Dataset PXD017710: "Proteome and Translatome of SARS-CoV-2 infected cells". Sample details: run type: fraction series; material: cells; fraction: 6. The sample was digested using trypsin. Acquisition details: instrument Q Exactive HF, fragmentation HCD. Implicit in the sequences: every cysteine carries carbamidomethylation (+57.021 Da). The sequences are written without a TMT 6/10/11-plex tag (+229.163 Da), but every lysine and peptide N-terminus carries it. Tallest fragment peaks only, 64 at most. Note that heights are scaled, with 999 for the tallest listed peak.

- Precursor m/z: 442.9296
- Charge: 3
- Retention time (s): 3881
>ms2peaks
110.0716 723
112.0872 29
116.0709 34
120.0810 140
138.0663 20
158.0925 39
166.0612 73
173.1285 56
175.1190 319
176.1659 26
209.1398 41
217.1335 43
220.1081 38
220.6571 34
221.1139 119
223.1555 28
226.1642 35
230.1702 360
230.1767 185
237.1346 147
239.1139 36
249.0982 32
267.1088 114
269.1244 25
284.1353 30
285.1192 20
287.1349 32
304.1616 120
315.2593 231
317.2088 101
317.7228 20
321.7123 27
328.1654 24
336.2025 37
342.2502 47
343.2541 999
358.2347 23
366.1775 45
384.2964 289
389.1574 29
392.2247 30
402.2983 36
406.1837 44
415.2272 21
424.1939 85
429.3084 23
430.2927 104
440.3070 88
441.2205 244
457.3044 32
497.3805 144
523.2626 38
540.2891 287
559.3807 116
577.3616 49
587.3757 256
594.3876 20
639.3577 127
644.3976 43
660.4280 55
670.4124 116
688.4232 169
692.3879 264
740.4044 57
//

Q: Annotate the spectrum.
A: 175.12 is y1 +R | 304.16 is y2 +E | 441.22 is y3 +H | 221.11 is y3++ | 540.29 is y4 +V | 639.36 is y5 +V | 740.40 is y6 +T | 343.25 is b1 +L | 440.31 is b2 +P | 587.38 is b3 +F | 688.42 is b4 +T | 158.09 is y1-NH3 | 287.13 is y2-NH3 | 424.19 is y3-NH3 | 523.26 is y4-NH3 | 670.41 is b4-H2O | 315.26 is a1 | 559.38 is a3 | 660.43 is a4 | 209.14 is int VH-CO | 237.13 is int VH | 239.11 is int HE-CO | 249.10 is int HE-H2O | 267.11 is int HE | 336.20 is int VVH | 366.18 is int VHE | 110.07 is immonium H | 112.09 is immonium R-NH3 | 120.08 is immonium F | 230.17 is whole tag

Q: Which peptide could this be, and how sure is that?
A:
1. LPFTVVHER, high